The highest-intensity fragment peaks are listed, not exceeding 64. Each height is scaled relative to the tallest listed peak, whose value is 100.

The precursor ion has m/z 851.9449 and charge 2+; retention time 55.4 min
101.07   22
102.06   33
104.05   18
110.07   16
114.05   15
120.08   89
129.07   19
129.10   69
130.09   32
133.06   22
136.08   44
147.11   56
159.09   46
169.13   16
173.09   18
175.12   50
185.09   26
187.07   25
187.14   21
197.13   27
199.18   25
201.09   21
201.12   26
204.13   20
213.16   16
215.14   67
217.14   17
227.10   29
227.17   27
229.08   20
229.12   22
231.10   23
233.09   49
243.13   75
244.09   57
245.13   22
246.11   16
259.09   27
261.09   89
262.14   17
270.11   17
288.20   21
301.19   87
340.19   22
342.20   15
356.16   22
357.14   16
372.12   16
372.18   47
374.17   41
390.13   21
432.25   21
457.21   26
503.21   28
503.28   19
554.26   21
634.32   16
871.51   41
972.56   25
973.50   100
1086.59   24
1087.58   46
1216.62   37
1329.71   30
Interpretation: unknown

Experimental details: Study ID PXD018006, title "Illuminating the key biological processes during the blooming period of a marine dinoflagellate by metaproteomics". Organism: Prorocentrum donghaiense. Sample conditions: material: cells (field phytoplankton); setting: coastal sea, dinoflagellate bloom area; extract: tryptic peptides, high-pH reversed-phase fraction. The peptides result from digestion with trypsin. Instrument = Q Exactive HF; fragmentation = HCD.